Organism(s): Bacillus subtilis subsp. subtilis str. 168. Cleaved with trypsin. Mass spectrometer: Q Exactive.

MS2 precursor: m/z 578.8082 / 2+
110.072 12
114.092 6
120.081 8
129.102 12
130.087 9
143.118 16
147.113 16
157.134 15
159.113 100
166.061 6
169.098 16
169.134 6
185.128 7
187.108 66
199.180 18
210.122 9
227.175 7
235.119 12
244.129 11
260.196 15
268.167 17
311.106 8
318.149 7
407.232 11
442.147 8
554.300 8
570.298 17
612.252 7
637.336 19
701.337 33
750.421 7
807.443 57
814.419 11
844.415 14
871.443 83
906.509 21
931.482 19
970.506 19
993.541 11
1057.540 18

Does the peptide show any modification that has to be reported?
Yes: oxidation on M8.

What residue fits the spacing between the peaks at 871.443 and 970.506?
The difference is 99.063, which corresponds to valine (V), residue mass 99.068.

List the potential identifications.
#1 VSVGIMYM(ox)IK | 95%
#2 VSVGIM(ox)YMIK | 5%
Same sequence; the site is what is uncertain.

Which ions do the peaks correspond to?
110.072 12 unknown
114.092 6 unknown
120.081 8 unknown
129.102 12 y1-H2O
130.087 9 y1-NH3
143.118 16 unknown
147.113 16 y1
157.134 15 unknown
159.113 100 a2
166.061 6 unknown
169.098 16 b2-H2O
169.134 6 unknown
185.128 7 unknown
187.108 66 b2
199.180 18 unknown
210.122 9 unknown
227.175 7 unknown
235.119 12 unknown
244.129 11 int(SVG)
260.196 15 y2
268.167 17 b3-H2O
311.106 8 int(YM(ox))
318.149 7 unknown
407.232 11 y3
442.147 8 int(MYM(ox))
554.300 8 unknown
570.298 17 y4
612.252 7 unknown
637.336 19 y5-CH4SO
701.337 33 y5
750.421 7 y6-CH4SO
807.443 57 y7-CH4SO
814.419 11 y6
844.415 14 unknown
871.443 83 y7
906.509 21 y8-CH4SO
931.482 19 unknown
970.506 19 y8
993.541 11 y9-CH4SO
1057.540 18 y9

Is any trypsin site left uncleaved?
There are none.

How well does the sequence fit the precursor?
Against the calculated m/z of 578.8089, the error is -1.2 ppm.